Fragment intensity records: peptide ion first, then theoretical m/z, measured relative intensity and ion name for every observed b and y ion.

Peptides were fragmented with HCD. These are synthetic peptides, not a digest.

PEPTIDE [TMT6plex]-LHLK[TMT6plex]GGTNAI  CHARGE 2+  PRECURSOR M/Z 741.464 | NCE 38
343.254(75%) <b1+>
480.313(51%) <b2+>
504.342(13%) <b5++>
532.853(17%) <b6++>
570.340(17%) <y9++>
583.377(19%) <b7++>
593.397(27%) <b3+>
640.398(100%) <b8++>
675.917(57%) <b9++>
889.530(45%) <y7+>
1002.615(31%) <y8+>
1139.673(37%) <y9+>

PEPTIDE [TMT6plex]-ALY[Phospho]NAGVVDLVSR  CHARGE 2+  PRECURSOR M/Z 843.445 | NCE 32
175.119(24%) <y1+>
262.151(21%) <y2+>
301.207(54%) <b1+>
361.219(10%) <y3+>
414.291(26%) <b2+>
474.303(100%) <y4+>
589.330(16%) <y5+>
657.321(12%) <b3+>
688.399(13%) <y6+>
693.345(1%) <y12++>
771.364(14%) <b4+>
787.467(4%) <y7+>
842.401(20%) <b5+>
899.423(16%) <b6+>
915.526(11%) <y9+>
998.491(21%) <b7+>
1029.569(10%) <y10+>
1097.559(13%) <b8+>
1212.586(41%) <b9+>
1272.598(9%) <y11+>
1325.670(5%) <b10+>
1385.682(18%) <y12+>
1424.739(5%) <b11+>

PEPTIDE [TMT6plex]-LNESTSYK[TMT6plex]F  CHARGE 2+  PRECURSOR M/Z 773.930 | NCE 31
343.254(2%) <b1+>
457.297(1%) <b2+>
523.344(1%) <y2+>
586.340(2%) <b3+>
691.390(3%) <b8++>
774.419(100%) <b5+>
961.519(2%) <y6+>
1204.605(2%) <y8+>

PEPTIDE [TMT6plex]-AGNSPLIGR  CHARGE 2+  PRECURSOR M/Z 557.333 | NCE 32
175.119(41%) <y1+>
232.140(11%) <y2+>
301.207(18%) <b1+>
345.224(5%) <y3+>
358.229(5%) <b2+>
472.272(17%) <b3+>
555.361(22%) <y5+>
559.304(66%) <b4+>
642.393(11%) <y6+>
656.357(2%) <b5+>
756.436(8%) <y7+>
769.441(100%) <b6+>
813.458(37%) <y8+>
882.525(28%) <b7+>
939.546(30%) <b8+>

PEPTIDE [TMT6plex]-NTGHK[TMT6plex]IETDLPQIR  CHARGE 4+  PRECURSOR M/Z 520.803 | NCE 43
175.119(29%) <y1+>
257.161(13%) <y4++>
288.203(9%) <y2+>
320.174(52%) <b4++>
332.871(51%) <b5+++>
344.213(12%) <b1+>
370.566(13%) <b6+++>
413.580(11%) <b7+++>
416.262(17%) <y3+>
421.740(1%) <y7++>
445.261(16%) <b2+>
447.263(3%) <b8+++>
485.605(10%) <b9+++>
486.261(3%) <y8++>
498.803(39%) <b5++>
502.282(100%) <b3+>
513.314(75%) <y4+>
555.345(6%) <b6++>
619.867(5%) <b7++>
626.398(36%) <y5+>
639.341(5%) <b4+>
670.390(2%) <b8++>
721.432(3%) <y10++>
727.904(16%) <b9++>
741.425(6%) <y6+>
842.473(8%) <y7+>
971.516(5%) <y8+>
1084.600(2%) <y9+>

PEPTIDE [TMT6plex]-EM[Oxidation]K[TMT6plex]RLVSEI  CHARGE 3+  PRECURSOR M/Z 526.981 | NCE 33
132.102(100%) <y1+>
348.177(50%) <y3+>
359.213(75%) <b1+>
432.257(25%) <b3++>
537.348(100%) <y7++>
610.865(50%) <y8++>
724.421(25%) <b8++>

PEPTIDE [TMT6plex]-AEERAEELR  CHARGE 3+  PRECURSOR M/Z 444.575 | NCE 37
175.119(71%) <y1+>
288.203(100%) <y2+>
301.207(27%) <b1+>
358.200(25%) <b4++>
387.217(25%) <y6++>
393.719(6%) <b5++>
417.246(27%) <y3+>
430.250(66%) <b2+>
451.738(64%) <y7++>
458.240(43%) <b6++>
516.259(8%) <y8++>
522.762(87%) <b7++>
546.288(29%) <y4+>
559.292(25%) <b3+>
617.325(51%) <y5+>
1044.516(2%) <b7+>

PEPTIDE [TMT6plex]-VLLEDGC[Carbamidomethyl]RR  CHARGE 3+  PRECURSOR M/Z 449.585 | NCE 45
166.114(3%) <y2++>
175.119(63%) <y1+>
246.129(2%) <y3++>
274.640(45%) <y4++>
329.239(100%) <b1+>
332.153(4%) <y5++>
396.674(1%) <y6++>
442.323(72%) <b2+>
453.217(4%) <y7++>
509.759(1%) <y8++>
548.272(2%) <y4+>
555.407(13%) <b3+>
684.449(3%) <b4+>
799.476(3%) <b5+>

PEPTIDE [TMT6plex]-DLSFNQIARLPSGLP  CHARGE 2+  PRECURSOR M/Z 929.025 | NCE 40
116.071(17%) <y1+>
229.155(3%) <y2+>
345.197(100%) <b1+>
458.281(32%) <b2+>
470.261(5%) <y5+>
545.313(38%) <b3+>
583.345(4%) <y6+>
637.856(34%) <b9++>
692.382(21%) <b4+>
694.398(6%) <b10++>
739.446(7%) <y7+>
786.441(6%) <b12++>
806.425(26%) <b5+>
810.483(10%) <y8+>
814.952(18%) <b13++>
871.494(9%) <b14++>
923.567(8%) <y9+>
934.483(44%) <b6+>
1047.567(9%) <b7+>
1051.626(6%) <y10+>
1118.604(11%) <b8+>
1165.669(8%) <y11+>
1274.705(3%) <b9+>
1312.737(8%) <y12+>
1399.769(14%) <y13+>
1512.853(19%) <y14+>
1628.896(2%) <b13+>

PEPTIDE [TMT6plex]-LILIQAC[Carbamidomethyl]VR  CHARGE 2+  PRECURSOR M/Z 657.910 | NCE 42
175.119(72%) <y1+>
274.187(14%) <y2+>
343.254(94%) <b1+>
434.218(7%) <y3+>
456.338(69%) <b2+>
505.255(13%) <y4+>
569.422(100%) <b3+>
633.314(19%) <y5+>
682.506(51%) <b4+>
746.398(25%) <y6+>
810.565(28%) <b5+>
859.482(42%) <y7+>
881.602(16%) <b6+>
972.566(52%) <y8+>
1041.633(5%) <b7+>

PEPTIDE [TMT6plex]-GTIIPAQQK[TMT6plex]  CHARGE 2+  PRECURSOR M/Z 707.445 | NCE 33
287.192(7%) <b1+>
376.276(16%) <y1+>
388.239(18%) <b2+>
400.745(3%) <y5++>
501.323(53%) <b3+>
504.334(11%) <y2+>
614.407(76%) <b4+>
632.393(8%) <y3+>
703.430(5%) <y4+>
711.460(1%) <b5+>
782.497(5%) <b6+>
800.483(100%) <y5+>
910.556(5%) <b7+>
913.567(14%) <y6+>
1026.651(4%) <y7+>
1038.615(3%) <b8+>
1127.699(3%) <y8+>

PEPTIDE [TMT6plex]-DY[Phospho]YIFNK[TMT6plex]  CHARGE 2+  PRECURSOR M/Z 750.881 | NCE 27
345.197(82%) <b1+>
376.276(100%) <y1+>
490.319(87%) <y2+>
588.227(35%) <b2+>
637.387(96%) <y3+>
864.374(53%) <b4+>
913.534(18%) <y5+>
1011.443(37%) <b5+>
1125.486(25%) <b6+>
1156.564(22%) <y6+>

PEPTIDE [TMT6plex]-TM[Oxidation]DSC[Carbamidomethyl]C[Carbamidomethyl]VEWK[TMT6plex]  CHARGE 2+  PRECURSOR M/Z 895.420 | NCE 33
331.218(38%) <b1+>
376.276(86%) <y1+>
478.253(7%) <b2+>
562.355(100%) <y2+>
593.280(42%) <b3+>
680.312(6%) <b4+>
691.398(43%) <y3+>
790.466(15%) <y4+>
950.497(12%) <y5+>
1000.374(5%) <b6+>
1099.442(7%) <b7+>
1110.527(9%) <y6+>
1197.559(44%) <y7+>
1228.485(12%) <b8+>
1312.586(6%) <y8+>
1414.564(4%) <b9+>